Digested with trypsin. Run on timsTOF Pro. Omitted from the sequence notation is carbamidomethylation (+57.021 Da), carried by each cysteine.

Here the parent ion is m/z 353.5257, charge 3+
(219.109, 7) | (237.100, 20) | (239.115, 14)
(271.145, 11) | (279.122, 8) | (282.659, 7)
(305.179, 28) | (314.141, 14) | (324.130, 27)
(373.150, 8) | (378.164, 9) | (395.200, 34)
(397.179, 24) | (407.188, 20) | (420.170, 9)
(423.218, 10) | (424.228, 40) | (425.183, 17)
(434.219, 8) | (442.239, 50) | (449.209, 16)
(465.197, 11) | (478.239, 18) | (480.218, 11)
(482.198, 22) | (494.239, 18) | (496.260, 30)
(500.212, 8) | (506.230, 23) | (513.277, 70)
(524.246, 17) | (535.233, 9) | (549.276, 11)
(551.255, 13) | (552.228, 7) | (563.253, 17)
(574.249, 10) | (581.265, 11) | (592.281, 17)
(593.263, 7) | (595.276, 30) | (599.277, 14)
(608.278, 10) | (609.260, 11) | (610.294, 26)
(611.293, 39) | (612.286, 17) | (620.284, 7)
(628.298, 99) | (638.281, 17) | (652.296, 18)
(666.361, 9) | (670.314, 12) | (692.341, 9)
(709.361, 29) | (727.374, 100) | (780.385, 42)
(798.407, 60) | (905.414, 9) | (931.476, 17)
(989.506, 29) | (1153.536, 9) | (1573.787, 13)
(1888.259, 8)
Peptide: IFAVDAHTGK
Confidence: 99%
Close rivals: -
Mods: none
Molecular formula: C48H75N13O14
Theoretical neutral mass: 1057.5556 Da
Error: -0.4 ppm
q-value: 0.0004
Precursor neutral mass: 1057.555 Da
Interpreted peaks:
(219.109, 7) (n/a) | (237.100, 20) (n/a) | (239.115, 14) (internal HT)
(271.145, 11) (n/a) | (279.122, 8) (n/a) | (282.659, 7) (n/a)
(305.179, 28) (y3) | (314.141, 14) (n/a) | (324.130, 27) (internal DAH)
(373.150, 8) (n/a) | (378.164, 9) (n/a) | (395.200, 34) (n/a)
(397.179, 24) (n/a) | (407.188, 20) (n/a) | (420.170, 9) (n/a)
(423.218, 10) (n/a) | (424.228, 40) (y4-H2O) | (425.183, 17) (n/a)
(434.219, 8) (n/a) | (442.239, 50) (y4) | (449.209, 16) (n/a)
(465.197, 11) (n/a) | (478.239, 18) (n/a) | (480.218, 11) (n/a)
(482.198, 22) (n/a) | (494.239, 18) (n/a) | (496.260, 30) (y5-NH3)
(500.212, 8) (n/a) | (506.230, 23) (n/a) | (513.277, 70) (y5)
(524.246, 17) (n/a) | (535.233, 9) (n/a) | (549.276, 11) (n/a)
(551.255, 13) (n/a) | (552.228, 7) (n/a) | (563.253, 17) (n/a)
(574.249, 10) (n/a) | (581.265, 11) (n/a) | (592.281, 17) (n/a)
(593.263, 7) (n/a) | (595.276, 30) (n/a) | (599.277, 14) (n/a)
(608.278, 10) (n/a) | (609.260, 11) (n/a) | (610.294, 26) (y6-H2O)
(611.293, 39) (n/a) | (612.286, 17) (n/a) | (620.284, 7) (n/a)
(628.298, 99) (y6) | (638.281, 17) (n/a) | (652.296, 18) (n/a)
(666.361, 9) (n/a) | (670.314, 12) (n/a) | (692.341, 9) (n/a)
(709.361, 29) (y7-H2O) | (727.374, 100) (y7) | (780.385, 42) (y8-H2O)
(798.407, 60) (y8) | (905.414, 9) (n/a) | (931.476, 17) (n/a)
(989.506, 29) (n/a) | (1153.536, 9) (n/a) | (1573.787, 13) (n/a)
(1888.259, 8) (n/a)